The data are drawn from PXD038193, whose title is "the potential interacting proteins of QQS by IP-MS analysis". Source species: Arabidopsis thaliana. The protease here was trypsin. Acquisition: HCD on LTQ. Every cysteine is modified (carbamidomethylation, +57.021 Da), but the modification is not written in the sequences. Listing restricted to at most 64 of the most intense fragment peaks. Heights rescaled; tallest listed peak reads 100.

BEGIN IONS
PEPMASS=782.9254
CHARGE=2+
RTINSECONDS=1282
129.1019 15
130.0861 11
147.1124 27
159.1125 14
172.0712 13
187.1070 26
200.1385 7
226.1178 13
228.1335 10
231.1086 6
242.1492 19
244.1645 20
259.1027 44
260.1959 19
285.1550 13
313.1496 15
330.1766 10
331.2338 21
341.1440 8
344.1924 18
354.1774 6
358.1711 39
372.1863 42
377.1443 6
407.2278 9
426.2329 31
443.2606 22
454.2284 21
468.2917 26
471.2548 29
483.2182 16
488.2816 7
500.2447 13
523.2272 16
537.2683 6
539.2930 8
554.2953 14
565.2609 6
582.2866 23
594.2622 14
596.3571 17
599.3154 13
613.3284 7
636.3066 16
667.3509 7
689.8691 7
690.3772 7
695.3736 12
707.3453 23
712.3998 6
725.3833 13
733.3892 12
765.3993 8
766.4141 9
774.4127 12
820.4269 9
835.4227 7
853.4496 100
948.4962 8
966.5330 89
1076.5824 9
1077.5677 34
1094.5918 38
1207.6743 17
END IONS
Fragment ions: 853.45 = y8, 966.53 = y9, 259.10 = int(SGN), 372.19 = int(SGNL), 358.17 = b4, 1094.59 = y10, 1077.57 = y10-NH3, 471.25 = b5, 147.11 = y1, 468.29 = y4, 187.11 = b2, 582.29 = b6-NH3, 443.26 = a5, 454.23 = b5-NH3, 331.23 = y3, 260.20 = y2, 242.15 = int(LQ), 1207.67 = y11, 129.10 = y1-H2O, 159.11 = a2, 285.16 = int(GNL), 172.07 = int(GN), 599.32 = b6, 226.12 = b3-H2O, 774.41 = prec-NH3^2, 695.37 = b7-NH3, 733.39 = y14^2, 130.09 = y1-NH3, 330.18 = a4, 228.13 = int(NL), 1076.58 = y10-H2O, 766.41 = b8-NH3, 341.14 = b4-NH3, 690.38 = y13^2+i, 689.87 = y13^2, 200.14 = int(NL-CO), 712.40 = b7
Possible peptides:
1. VSGNLQLAGEQHALK (0.99)
Formula: C67H113N21O22
Error: -0.4 ppm
Share of listed intensity explained: 72%
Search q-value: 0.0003
Precursor neutral mass: 1563.836 Da
Termini: one end was not made by the enzyme